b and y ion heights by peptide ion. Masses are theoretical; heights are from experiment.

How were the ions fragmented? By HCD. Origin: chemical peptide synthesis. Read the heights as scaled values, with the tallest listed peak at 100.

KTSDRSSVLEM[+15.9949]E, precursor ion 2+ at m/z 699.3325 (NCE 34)
(148.060 29) y1;(230.150 9) b2;(295.096 100) y2;(381.691 5) b7²⁺;(424.138 13) y3;(431.225 15) b8²⁺;(432.209 11) b4;(487.767 32) b9²⁺;
(552.288 65) b10²⁺;(588.310 6) b5;(625.806 30) b11²⁺;(636.291 4) y5;(762.374 12) b7;(861.442 55) b8;(974.527 71) b9;(1103.569 90) b10;
(1168.515 20) y10;(1269.563 19) y11

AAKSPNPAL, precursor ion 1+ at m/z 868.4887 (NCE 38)
(271.176 13) b3;(300.192 100) y3;(358.208 33) b4;(414.235 8) y4;(455.261 5) b5;(511.287 14) y5;(569.304 13) b6

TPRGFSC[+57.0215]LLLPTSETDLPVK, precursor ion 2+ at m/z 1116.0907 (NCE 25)
(147.113 6) y1;(246.181 4) y2;(343.234 100) y3;(355.209 3) b3;(456.318 69) y4;(571.345 6) y5;(672.393 7) y6;(801.435 3) y7;
(806.361 2) b7;(888.435 17) b16²⁺;(919.445 4) b8;(944.977 9) b17²⁺;(993.504 7) b18²⁺;(1017.040 13) y18²⁺;(1032.530 19) b9;(1043.038 10) b19²⁺;
(1065.567 3) y19²⁺;(1086.568 77) y10;(1145.614 98) b10;(1199.652 16) y11;(1242.666 2) b11;(1312.736 2) y12;(1343.714 4) b12;(1559.789 5) b14;
(1660.836 3) b15;(1775.863 48) b16;(1888.947 40) b17

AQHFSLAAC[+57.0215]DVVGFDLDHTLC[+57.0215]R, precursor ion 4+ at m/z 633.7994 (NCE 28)
(175.119 10) y1;(335.150 4) y2;(337.162 4) b3;(378.195 7) b7²⁺;(413.714 6) b8²⁺;(448.234 9) y3;(457.729 7) y7²⁺;(484.230 7) b4;
(515.243 14) y8²⁺;(549.281 12) y4;(551.243 14) b10²⁺;(569.592 7) y14³⁺;(571.262 5) b5;(588.777 11) y9²⁺;(600.777 5) b11²⁺;(617.288 100) y10²⁺;
(666.822 82) y11²⁺;(684.346 13) b6;(686.340 17) y5;(716.356 19) y12²⁺;(755.383 26) b7;(773.870 29) y13²⁺;(801.367 16) y6;(826.421 31) b8;
(853.885 8) y14²⁺;(889.403 6) y15²⁺;(914.451 6) y7;(1029.478 6) y8;(1101.478 17) b10;(1233.568 14) y10

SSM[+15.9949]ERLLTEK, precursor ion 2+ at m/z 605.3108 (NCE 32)
(147.113 100) y1;(175.071 10) b2;(276.155 36) y2;(377.203 42) y3;(720.334 20) b6;(833.419 38) b7;(934.466 34) b8;(1063.509 52) b9